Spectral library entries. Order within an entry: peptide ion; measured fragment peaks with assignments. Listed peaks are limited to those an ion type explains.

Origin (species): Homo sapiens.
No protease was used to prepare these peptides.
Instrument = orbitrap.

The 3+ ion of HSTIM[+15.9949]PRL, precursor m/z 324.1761
193.13 : 50 y3++
207.09 : 227 b2-H2O+
225.10 : 354 b2+
271.18 : 90 y2-NH3+
288.20 : 68 y2+
308.14 : 371 b3-H2O+
326.15 : 273 b3+
368.23 : 91 y3-NH3+
385.26 : 999 y3+
411.24 : 317 a4+
421.22 : 245 b4-H2O+
439.23 : 365 b4+
468.29 : 377 y4-CH4SO+
532.29 : 178 y4+
682.43 : 41 y6-CH4SO+
769.46 : 254 y7-CH4SO+
Certainty: high, 99%

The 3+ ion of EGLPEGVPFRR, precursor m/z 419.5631
120.08 : 160 immonium F
159.08 : 26 a2+
169.06 : 101 b2-H2O+
175.12 : 232 y1+
187.07 : 128 b2+
199.11 : 122 PE-CO internal
227.10 : 107 PE internal
254.15 : 26 GVP internal
284.12 : 155 PEG internal
383.19 : 43 PEGV internal
401.23 : 42 PFR internal
558.32 : 331 y4-NH3+
575.34 : 477 y4+
674.41 : 30 y5+
714.41 : 113 y6-NH3+
731.43 : 490 y6+
842.47 : 138 y7-H2O+
843.45 : 101 y7-NH3+
860.48 : 629 y7+
940.49 : 62 y8-NH3+
957.53 : 999 y8+
1127.64 : 39 y10+
Certainty: high, 99%

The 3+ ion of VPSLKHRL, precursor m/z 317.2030
132.10 : 95 y1+
288.20 : 60 y2+
401.24 : 92 b7-NH3++
408.24 : 61 y3-NH3+
425.26 : 397 y3+
536.33 : 49 y4-NH3+
553.36 : 524 y4+
666.44 : 399 y5+
735.46 : 33 y6-H2O+
736.45 : 92 y6-NH3+
753.48 : 999 y6+
850.53 : 163 y7+
Certainty: high, 99%

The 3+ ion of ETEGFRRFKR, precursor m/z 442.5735
120.08 : 263 immonium F
157.11 : 47 y1-H2O+
175.12 : 474 y1+
203.10 : 140 a2+
213.09 : 88 b2-H2O+
231.10 : 60 b2+
446.77 : 66 y6-NH3++
450.28 : 102 y3+
949.55 : 849 y7-NH3+
966.58 : 554 y7+
1078.59 : 659 y8-NH3+
1095.61 : 239 y8+
1133.59 : 136 b9-H2O+
1151.60 : 209 b9+
1179.64 : 410 y9-NH3+
1196.67 : 524 y9+
1325.71 : 999 prec+
Certainty: high, 99%

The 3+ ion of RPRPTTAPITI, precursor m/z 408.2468
132.10 : 308 y1+
215.14 : 59 y2-H2O+
233.15 : 164 y2+
681.42 : 103 a6+
691.40 : 58 b6-H2O+
709.42 : 113 b6+
752.46 : 451 a7+
762.44 : 63 b7-H2O+
763.42 : 183 b7-NH3+
780.45 : 999 b7+
849.50 : 114 a8+
859.49 : 135 b8-H2O+
877.50 : 887 b8+
962.59 : 865 a9+
990.59 : 313 b9+
1063.64 : 128 a10+
1073.62 : 132 b10-H2O+
1091.63 : 34 b10+
Certainty: high, 99%